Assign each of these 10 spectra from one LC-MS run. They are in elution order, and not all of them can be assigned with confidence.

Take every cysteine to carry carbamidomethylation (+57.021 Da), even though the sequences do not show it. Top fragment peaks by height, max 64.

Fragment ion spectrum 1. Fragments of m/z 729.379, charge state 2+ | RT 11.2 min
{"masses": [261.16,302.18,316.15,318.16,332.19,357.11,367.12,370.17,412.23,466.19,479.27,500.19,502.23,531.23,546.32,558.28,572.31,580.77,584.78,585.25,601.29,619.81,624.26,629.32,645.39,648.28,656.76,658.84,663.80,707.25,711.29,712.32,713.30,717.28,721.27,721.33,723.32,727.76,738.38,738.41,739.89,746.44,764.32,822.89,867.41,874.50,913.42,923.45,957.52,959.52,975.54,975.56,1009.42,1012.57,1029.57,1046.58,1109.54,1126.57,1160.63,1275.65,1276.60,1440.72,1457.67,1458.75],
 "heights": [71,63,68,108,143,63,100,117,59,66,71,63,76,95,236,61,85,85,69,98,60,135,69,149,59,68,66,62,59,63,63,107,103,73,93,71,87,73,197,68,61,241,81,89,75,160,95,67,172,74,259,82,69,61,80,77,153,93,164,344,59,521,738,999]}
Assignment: not identified

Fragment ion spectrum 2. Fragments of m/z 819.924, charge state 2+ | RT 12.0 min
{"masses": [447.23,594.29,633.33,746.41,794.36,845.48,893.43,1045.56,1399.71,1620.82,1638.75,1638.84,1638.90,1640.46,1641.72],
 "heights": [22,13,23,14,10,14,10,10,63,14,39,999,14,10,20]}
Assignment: (pyro)-EKPQEAEVISVGTGGR
Chance of being right: 40%
Fragment ions: 447.23 y5, 594.29 b5, 633.33 y7, 746.41 y8, 794.36 b7, 845.48 y9, 893.43 b8, 1045.56 y11, 1399.71 y14, 1638.84 p

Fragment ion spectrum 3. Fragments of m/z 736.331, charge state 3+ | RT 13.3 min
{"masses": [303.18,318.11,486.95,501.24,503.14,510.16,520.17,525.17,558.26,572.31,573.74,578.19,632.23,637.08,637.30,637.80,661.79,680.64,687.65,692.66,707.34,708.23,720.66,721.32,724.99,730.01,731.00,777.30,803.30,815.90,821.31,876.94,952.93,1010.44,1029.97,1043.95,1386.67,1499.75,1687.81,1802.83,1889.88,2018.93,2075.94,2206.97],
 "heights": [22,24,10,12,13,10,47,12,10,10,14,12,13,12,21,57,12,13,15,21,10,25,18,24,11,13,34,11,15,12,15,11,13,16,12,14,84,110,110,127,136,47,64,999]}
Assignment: MGESDGMLISADRNPNTN(deam)GAR
Chance of being right: 70%
Runners-up: MGESDGMLISADRNPN(deam)TNGAR 15%; MGESDGMLISADRN(deam)PNTNGAR 10%
Localization is not certain.
Fragment ions (first sequence): 303.18 y3, 318.11 b3, 501.24 y5-H2O, 520.17 b5, 558.26 y10(2+), 637.30 y12(2+), 692.66 y20(3+), 708.23 b7, 803.30 b8-H2O, 815.90 y15(2+), 821.31 b8, 1029.97 y20-NH3(2+), 1386.67 y13, 1499.75 y14, 1687.81 y16, 1802.83 y17, 1889.88 y18, 2018.93 y19, 2075.94 y20, 2206.97 p

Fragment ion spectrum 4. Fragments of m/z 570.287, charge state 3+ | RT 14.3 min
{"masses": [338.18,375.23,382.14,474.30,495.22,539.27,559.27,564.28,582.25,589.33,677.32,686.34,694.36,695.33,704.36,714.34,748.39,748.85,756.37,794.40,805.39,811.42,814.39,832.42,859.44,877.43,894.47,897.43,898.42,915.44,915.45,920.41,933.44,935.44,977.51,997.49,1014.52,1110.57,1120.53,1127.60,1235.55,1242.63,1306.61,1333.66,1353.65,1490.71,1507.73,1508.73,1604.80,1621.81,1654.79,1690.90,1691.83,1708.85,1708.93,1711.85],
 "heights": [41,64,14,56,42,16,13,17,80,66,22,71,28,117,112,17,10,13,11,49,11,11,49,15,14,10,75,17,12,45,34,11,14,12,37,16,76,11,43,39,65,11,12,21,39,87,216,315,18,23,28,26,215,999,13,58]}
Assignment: SLHEDIVT(-h2o)QDDVSIR
Chance of being right: 90%
Molecular formula: C72H117N21O27
Bonds covered: 12 of 14
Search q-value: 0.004
Fragment ions: 338.18 b3, 375.23 y3, 382.14 internal-HED, 474.30 y4, 495.22 internal-LHED, 564.28 p-H2O(3+), 582.25 b5, 589.33 y5, 677.32 b6-H2O, 686.34 y12(2+), 695.33 b6, 704.36 y6, 794.40 b7, 811.42 y14(2+), 814.39 y7-H2O, 832.42 y7, 859.44 b8-H2O, 877.43 b8, 897.43 y8-H2O, 898.42 y8-NH3, 915.45 y8, 997.49 y9-NH3, 1014.52 y9, 1110.57 y10-NH3, 1120.53 b10, 1127.60 y10, 1235.55 b11, 1242.63 y11, 1353.65 y12-H2O, 1490.71 y13-H2O, 1508.73 y13, 1604.80 y14-NH3, 1621.81 y14, 1708.85 p

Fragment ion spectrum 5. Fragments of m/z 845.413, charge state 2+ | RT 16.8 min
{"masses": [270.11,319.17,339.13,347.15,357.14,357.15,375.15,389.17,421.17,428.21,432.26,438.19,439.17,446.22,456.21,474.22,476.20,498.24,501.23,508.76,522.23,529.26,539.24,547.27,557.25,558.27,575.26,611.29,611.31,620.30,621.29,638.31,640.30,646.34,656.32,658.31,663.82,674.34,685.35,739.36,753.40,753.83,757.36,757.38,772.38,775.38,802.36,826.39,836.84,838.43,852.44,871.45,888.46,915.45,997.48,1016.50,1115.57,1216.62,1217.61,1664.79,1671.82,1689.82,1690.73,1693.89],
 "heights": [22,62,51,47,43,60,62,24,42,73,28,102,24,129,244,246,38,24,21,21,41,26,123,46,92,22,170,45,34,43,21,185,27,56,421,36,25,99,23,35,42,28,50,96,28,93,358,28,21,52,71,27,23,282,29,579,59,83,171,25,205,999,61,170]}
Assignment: GTESVTVTLN(-nh3)GTDISGR
Chance of being right: 70%
Fragment ions: 270.11 b3-H2O, 319.17 y3, 347.15 a4, 357.14 b4-H2O, 375.15 b4, 432.26 y4, 446.22 a5, 456.21 b5-H2O, 474.22 b5, 508.76 y10(2+), 547.27 a6, 557.25 b6-H2O, 575.26 b6, 646.34 a7, 656.32 b7-H2O, 674.34 b7, 757.38 b8-H2O, 775.38 b8, 802.36 y8, 888.46 b9, 915.45 y9, 1016.50 y10, 1115.57 y11, 1216.62 y12, 1689.82 p

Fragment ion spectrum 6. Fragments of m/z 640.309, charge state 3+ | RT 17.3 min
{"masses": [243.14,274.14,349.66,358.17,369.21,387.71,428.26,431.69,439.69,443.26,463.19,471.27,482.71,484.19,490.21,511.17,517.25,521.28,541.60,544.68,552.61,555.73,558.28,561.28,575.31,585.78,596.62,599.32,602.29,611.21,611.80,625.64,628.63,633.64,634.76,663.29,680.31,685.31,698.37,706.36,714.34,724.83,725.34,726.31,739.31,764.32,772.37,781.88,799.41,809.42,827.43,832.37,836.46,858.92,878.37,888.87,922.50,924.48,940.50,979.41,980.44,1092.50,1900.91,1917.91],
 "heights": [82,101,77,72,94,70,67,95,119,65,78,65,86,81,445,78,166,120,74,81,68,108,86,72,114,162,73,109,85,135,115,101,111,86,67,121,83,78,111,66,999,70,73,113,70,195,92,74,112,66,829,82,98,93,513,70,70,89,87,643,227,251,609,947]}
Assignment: NKDLQDLLTD(-h2o)TYNNNR
Chance of being right: 65%
Runners-up: NKDLQDLLTDT(-h2o)YNNNR 20%
Localization is not certain.
Fragment ions (first sequence): 243.14 b2, 358.17 b3, 439.69 y7(2+), 490.21 y8(2+), 517.25 y4, 521.28 b9(2+), 561.28 b10-NH3(2+), 599.32 b5, 602.29 y15(3+), 611.80 b11-NH3(2+), 663.29 y5-NH3, 680.31 y5, 714.34 b6, 724.83 y12(2+), 725.34 y12(2+) isotope, 764.32 y6-NH3, 772.37 y13-H2O(2+), 809.42 b7-H2O, 827.43 b7, 878.37 y7, 922.50 b8-H2O, 940.50 b8, 979.41 y8, 1092.50 y9

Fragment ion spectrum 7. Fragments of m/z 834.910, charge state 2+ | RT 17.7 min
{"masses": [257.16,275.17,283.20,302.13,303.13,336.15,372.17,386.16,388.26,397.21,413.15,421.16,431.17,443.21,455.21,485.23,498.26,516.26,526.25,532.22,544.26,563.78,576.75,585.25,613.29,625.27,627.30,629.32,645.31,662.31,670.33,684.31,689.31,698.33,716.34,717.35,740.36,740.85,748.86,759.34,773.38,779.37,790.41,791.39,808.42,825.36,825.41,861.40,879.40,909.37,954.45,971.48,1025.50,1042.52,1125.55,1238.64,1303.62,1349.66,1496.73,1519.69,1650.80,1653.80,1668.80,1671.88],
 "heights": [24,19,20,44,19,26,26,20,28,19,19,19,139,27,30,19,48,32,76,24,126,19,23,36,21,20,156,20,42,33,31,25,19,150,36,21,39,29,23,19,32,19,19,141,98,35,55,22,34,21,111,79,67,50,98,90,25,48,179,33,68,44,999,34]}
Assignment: TAEELT(-h2o)AYYQELQK
Chance of being right: 90%
Molecular formula: C75H113N17O26
Bonds covered: 9 of 13
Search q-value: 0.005
Fragment ions: 275.17 y2, 302.13 b3, 388.26 y3, 397.21 internal-ELT(-h2o)A, 431.17 b4, 443.21 internal-AEEL, 455.21 internal-EELT(-h2o), 516.26 a5, 526.25 b5-H2O, 544.26 b5, 627.30 b6, 698.33 b7, 748.86 y12(2+), 790.41 y6-H2O, 791.39 y6-NH3, 808.42 y6, 861.40 b8, 954.45 y7-NH3, 971.48 y7, 1025.50 y8-NH3, 1042.52 y8, 1125.55 y9, 1238.64 y10, 1349.66 y11-H2O, 1496.73 y12, 1668.80 p

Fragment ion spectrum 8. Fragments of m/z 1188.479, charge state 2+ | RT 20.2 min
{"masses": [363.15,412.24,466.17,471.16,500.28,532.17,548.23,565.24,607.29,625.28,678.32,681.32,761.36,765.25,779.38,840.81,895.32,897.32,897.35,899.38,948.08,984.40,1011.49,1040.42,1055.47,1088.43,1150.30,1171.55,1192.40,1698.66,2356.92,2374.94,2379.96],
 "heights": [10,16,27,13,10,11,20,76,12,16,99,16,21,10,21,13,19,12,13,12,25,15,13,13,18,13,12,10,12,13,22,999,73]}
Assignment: CTFGVLTEFCQ(deam)HPGSCECGK isolated at M+1
Chance of being right: 70%
Runners-up: CTFGVLTEFCQHPGSCECGK isolated at M+2 10%
A deamidated peptide is hard to tell from a heavier isotope of the unmodified one.
Fragment ions (first sequence): 466.17 b4, 565.24 b5, 678.32 b6, 761.36 b7-H2O, 779.38 b7, 840.81 y14-NH3(2+), 897.35 y15-NH3(2+), 1055.47 b9, 2374.94 p

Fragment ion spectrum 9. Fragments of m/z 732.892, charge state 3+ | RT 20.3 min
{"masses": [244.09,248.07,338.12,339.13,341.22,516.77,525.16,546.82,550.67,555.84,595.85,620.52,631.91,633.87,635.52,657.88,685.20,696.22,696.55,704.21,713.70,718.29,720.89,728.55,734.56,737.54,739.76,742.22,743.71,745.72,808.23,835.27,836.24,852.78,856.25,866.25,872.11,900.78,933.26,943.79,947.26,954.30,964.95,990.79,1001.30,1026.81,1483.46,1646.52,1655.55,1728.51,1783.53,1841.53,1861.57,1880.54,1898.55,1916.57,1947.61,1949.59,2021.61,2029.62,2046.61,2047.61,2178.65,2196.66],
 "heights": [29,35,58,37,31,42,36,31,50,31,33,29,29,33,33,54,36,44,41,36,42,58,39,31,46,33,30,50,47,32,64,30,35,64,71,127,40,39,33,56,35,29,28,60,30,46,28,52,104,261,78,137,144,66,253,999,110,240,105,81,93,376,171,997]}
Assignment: no peptide assigned

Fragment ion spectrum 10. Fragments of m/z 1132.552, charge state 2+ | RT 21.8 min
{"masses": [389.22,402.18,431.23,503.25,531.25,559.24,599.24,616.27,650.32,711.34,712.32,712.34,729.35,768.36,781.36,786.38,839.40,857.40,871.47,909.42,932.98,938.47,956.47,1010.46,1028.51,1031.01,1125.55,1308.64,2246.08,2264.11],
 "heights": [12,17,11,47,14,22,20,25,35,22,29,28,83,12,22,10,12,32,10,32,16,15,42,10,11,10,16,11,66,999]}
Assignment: NANTGTGIGAVAGGLTGAMFGGGNAK
Chance of being right: 90%
Molecular formula: C94H154N30O33S
Bonds covered: 12 of 25
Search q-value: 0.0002
Fragment ions: 389.22 y4, 503.25 y6, 559.24 b6, 599.24 b7-NH3, 616.27 b7, 650.32 y7, 711.34 b8-H2O, 712.32 b8-NH3, 729.35 b8, 768.36 b9-H2O, 781.36 y8, 786.38 b9, 839.40 b10-H2O, 857.40 b10, 909.42 y10, 938.47 b11-H2O, 956.47 b11, 1010.46 y11, 1031.01 y24-H2O(2+), 1308.64 y15, 2264.11 p

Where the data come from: Derived from Akkermansia muciniphila ATCC BAA-835. Recorded for this sample: strain: ATCC BAA-835; treatment: monoculture; medium: BHI base medium; material: cell pellet; time: 24 h. Digested with trypsin. Instrument for these spectra: timsTOF Pro.